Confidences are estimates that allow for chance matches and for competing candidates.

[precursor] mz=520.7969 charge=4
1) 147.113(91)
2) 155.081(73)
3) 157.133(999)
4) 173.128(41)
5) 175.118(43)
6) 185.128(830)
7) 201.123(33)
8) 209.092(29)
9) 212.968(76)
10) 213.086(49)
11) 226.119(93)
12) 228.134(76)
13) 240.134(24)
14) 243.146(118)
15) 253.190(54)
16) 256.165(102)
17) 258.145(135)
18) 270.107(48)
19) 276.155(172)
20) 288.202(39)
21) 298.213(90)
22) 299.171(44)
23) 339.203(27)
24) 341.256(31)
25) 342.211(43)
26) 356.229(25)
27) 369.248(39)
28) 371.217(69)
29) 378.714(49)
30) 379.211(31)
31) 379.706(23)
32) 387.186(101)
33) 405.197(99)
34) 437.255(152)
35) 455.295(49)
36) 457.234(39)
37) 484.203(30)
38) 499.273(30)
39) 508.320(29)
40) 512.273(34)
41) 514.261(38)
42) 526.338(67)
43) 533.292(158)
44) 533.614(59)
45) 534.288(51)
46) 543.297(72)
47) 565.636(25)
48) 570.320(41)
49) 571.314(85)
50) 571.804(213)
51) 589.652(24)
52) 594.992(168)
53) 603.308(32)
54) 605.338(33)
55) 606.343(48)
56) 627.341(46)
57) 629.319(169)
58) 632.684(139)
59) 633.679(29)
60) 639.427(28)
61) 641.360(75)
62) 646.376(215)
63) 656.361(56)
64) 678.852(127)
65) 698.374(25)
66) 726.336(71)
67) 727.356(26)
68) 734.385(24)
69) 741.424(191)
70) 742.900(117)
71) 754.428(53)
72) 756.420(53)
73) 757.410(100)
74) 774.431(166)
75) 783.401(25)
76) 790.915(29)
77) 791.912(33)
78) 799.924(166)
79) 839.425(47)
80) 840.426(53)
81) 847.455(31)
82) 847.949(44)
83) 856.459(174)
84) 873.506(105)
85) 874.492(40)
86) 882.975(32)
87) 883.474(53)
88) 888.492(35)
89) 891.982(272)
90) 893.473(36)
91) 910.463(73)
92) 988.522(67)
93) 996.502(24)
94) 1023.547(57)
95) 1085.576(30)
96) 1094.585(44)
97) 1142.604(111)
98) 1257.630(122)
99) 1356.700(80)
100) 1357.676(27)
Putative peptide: IALALNKVDGPDVQIKEEK [very high, 99%]
Modified residues: none | Elemental formula: C92H158N24O30 | Precursor error: +0.4 ppm | Share of listed intensity explained: 77% | Cleavages seen: 18 of 18 | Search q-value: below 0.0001 | Protein: Protein transport protein Sec31A (SEC31A, A0AAA9RXY5) | Location: 504-522 | Observed mass: 2079.158 Da | Order not shown by the fragments: none
Assigned peaks:
ion	m/z
y1	147.113
y2	276.155
y3	405.197
y4	533.292
y5	646.376
y6	774.431
y7	873.506
y7++	437.255
y8	988.522
y9	1085.576
y9++	543.297
y10	1142.604
y10++	571.804
y11	1257.630
y11++	629.319
y12	1356.700
y12++	678.852
y13++	742.900
y14++	799.924
y14+++	533.614
y15++	856.459
y15+++	571.314
y16++	891.982
y16+++	594.992
y17+++	632.684
y18+++	656.361
b2	185.128
b3	298.213
b4	369.248
y2-H2O	258.145
y3-H2O	387.186
y6-H2O	756.420
y6-NH3	757.410
y6-H2O++	378.714
y6-NH3++	379.211
y9-H2O++	534.288
y13-NH3++	734.385
y14-H2O++	790.915
y15-H2O++	847.455
y15-NH3++	847.949
y16-H2O++	882.975
y16-NH3++	883.474
a2	157.133
a4	341.256
int. GP	155.081
int. PD	213.086
int. LN	228.134
int. NK	243.146
int. ALA	256.165
int. DGP	270.107
int. ALN	299.171
int. NKV	342.211
int. LNK	356.229
int. LNKV	455.295

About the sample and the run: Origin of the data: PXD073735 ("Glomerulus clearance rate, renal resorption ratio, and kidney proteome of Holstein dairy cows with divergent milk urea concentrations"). The sample is from Bos taurus. The sample: strain: German Holstein; material: kidney cortex and medulla; medium: total mixed ration, 15% crude protein. Digestion was done with trypsin. Which instrument? Q Exactive HF.